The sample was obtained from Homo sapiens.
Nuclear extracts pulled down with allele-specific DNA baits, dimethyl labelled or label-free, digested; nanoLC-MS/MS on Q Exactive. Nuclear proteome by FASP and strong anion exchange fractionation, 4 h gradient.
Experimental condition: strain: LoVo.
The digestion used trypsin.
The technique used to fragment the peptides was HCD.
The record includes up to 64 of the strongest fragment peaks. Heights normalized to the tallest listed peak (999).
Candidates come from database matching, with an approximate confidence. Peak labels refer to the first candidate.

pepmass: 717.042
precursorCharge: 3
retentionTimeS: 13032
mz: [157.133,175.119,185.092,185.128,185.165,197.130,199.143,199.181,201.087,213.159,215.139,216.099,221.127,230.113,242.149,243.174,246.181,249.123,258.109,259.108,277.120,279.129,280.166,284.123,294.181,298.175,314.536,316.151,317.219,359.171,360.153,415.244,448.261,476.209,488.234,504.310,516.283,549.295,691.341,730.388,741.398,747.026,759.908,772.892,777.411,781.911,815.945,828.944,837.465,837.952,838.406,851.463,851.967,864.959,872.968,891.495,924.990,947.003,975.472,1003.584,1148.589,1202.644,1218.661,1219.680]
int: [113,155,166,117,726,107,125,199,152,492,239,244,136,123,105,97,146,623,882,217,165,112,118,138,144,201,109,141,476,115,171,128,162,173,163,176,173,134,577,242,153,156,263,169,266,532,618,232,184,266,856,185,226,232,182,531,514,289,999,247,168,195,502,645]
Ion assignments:
- 246.18: y2
- 317.22: y3
- 448.26: y4
- 691.34: y7
- 838.41: y8
- 975.47: y9
- 488.23: y9^2+
- 1202.64: y11
- 815.95: y15^2+
- 851.46: y16^2+
- 924.99: y17^2+
- 851.97: y16^2+ isotope
Assignment: [Carbamyl]-GAEFALTTIVKHFGGEMAVK (prob. 65%); GAEFALTTIVK[Carbamyl]HFGGEMAVK (prob. 30%)
Protein: TATA-binding protein-associated factor 172 (BTAF1, O14981); Location: 1026-1045; Species: Homo sapiens; Precursor neutral mass: 2148.104 Da